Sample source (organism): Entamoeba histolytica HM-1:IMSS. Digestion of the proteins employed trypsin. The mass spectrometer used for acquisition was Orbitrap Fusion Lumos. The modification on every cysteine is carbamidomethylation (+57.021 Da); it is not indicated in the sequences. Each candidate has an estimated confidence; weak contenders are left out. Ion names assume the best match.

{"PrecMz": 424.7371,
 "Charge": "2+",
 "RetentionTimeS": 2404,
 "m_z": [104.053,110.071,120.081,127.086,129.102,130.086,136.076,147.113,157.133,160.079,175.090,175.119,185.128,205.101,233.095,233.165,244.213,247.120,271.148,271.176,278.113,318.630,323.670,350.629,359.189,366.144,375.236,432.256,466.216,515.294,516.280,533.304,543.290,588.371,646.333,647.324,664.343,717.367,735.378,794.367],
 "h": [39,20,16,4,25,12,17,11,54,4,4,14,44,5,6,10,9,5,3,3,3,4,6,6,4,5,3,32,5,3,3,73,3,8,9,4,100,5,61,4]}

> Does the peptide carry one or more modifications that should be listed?
Modifications to report: none.

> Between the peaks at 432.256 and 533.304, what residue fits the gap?
Spacing 101.048 -> threonine (T), residue mass 101.048.

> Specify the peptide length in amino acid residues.
Number of residues: 8.

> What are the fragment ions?
imm. M (104.053), a2 (157.133), y1 (175.119), b2 (185.128), int MT-CO (205.101), int MT (233.095), y2-NH3 (271.176), y6-H2O++ (323.670), y7-H2O++ (359.189), y3 (375.236), y4 (432.256), y5-H2O (515.294), y5-NH3 (516.280), y5 (533.304), y6-H2O (646.333), y6 (664.343), y7-H2O (717.367), y7 (735.378)

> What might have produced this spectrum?
LAMTGSIR
Chance of being right: 99%
Other contenders: none found

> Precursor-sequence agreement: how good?
Referenced to the computed m/z of 424.7366, the error is +1.3 ppm.

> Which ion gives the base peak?
The signal at m/z 664.343 is annotated y6: the last 6 residues (MTGSIR), charge 1+.

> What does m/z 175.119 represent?
It is y1 at m/z 175.119: the last residue (R), charge 1+.

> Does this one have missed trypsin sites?
None were missed.